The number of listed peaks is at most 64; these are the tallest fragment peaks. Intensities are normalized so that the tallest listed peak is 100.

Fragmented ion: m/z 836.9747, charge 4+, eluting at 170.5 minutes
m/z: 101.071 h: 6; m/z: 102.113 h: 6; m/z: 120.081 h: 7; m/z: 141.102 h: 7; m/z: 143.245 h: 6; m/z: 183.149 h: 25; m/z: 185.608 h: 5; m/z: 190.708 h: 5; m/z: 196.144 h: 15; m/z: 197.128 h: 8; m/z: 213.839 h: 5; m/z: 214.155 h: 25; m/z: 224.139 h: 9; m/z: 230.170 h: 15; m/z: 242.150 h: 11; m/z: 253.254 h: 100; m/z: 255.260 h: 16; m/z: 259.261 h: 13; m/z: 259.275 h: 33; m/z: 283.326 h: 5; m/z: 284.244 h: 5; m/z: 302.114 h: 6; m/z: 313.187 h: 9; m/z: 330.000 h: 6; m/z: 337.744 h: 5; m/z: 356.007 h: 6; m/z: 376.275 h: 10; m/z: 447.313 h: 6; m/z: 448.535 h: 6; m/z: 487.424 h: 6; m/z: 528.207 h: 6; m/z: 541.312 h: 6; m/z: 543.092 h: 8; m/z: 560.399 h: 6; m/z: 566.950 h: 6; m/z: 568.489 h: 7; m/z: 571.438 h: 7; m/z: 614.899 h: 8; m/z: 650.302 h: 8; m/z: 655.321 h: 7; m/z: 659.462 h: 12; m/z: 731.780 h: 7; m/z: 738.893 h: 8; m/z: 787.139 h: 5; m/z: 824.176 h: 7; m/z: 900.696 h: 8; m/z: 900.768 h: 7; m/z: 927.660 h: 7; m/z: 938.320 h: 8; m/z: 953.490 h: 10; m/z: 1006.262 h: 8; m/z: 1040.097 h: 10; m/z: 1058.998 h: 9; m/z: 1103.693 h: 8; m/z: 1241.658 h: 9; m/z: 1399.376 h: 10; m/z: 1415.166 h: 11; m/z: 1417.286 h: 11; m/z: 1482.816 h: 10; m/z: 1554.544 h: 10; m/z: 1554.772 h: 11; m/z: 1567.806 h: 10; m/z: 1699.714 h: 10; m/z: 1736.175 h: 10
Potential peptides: {"QLAPIWDELGEK[+229.1629]FNDK[+229.1629]DDIVIAK[+229.1629]": "fairly confident"}
Modifications: a TMT 6/10/11-plex tag on K12, a TMT 6/10/11-plex tag on K16 and a TMT 6/10/11-plex tag on K23
Error: +1.8 ppm
Intensity explained: 17%
Bonds covered: 6 of 22
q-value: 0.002
Observed mass: 3343.870 Da
Order not fixed by the main ion series: Q1-L2, P4-I19
Explained peaks:
101.071 a(1)
120.081 Imm-F
214.155 a(2)
224.139 b(2)-H2O
230.170 cleaved tag
242.150 b(2)
313.187 b(3)
376.275 y(1)
447.313 y(2)
560.399 y(3)
659.462 y(4)

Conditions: The analysed material came from Mytilus galloprovincialis. Sample conditions: run type: fraction series; material: hemocytes; tmt mix: 5 control and 5 Vibrio splendidus infected pools; fraction: high pH fraction 6. The digestion used trypsin. Instrument for these spectra: LTQ Orbitrap Elite.